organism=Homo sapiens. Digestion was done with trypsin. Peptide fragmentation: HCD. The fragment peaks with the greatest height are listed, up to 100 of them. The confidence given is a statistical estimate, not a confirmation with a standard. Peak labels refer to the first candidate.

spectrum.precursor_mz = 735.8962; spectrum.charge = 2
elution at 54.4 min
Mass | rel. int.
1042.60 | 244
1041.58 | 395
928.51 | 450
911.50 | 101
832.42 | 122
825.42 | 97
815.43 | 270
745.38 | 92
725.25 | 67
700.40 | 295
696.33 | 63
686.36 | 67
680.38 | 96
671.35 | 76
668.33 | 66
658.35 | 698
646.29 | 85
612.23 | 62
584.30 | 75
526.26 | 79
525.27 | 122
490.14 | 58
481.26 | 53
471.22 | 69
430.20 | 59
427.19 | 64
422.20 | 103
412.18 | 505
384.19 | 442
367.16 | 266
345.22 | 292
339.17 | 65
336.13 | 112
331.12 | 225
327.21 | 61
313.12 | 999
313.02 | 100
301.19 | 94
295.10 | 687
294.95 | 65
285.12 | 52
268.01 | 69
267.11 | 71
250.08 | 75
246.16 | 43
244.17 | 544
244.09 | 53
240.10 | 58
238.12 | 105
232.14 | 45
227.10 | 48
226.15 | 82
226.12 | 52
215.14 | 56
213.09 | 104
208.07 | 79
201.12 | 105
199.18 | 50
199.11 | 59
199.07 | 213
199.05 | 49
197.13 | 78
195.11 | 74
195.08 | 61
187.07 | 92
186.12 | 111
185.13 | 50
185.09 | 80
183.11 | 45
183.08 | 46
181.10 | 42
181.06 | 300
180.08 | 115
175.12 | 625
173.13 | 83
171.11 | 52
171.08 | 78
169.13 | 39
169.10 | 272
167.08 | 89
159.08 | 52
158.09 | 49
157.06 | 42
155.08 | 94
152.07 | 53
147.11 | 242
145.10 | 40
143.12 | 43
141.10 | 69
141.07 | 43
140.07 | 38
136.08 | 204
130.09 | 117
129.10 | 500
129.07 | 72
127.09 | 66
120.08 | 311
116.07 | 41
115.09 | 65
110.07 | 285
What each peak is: y1 +K at 147.11; y2 +P at 244.17; y3 +T at 345.22; y6 +QNL at 700.40; y7 +D at 815.43; y8 +L at 928.51; b3 +(ac)-SSN at 331.12; b4 +V at 430.20; y1-H2O at 129.10; y1-NH3 at 130.09; y2-H2O at 226.15; y3-H2O at 327.21; y8-NH3 at 911.50; b2-H2O at 199.07; b3-H2O at 313.12; b4-H2O at 412.18; b5-H2O at 525.27; b5-NH3 at 526.26; int(LDQN) at 471.22
Rank 1: (ac)-SSNVLLDQNLTPK, probability 99%
Modified residues: acetylation on the N-terminus
Chemical formula: C63H107N17O23
Calculated monoisotopic mass: 1469.7726 Da
Error: +3.6 ppm
Matched intensity: 36%
Organism: Homo sapiens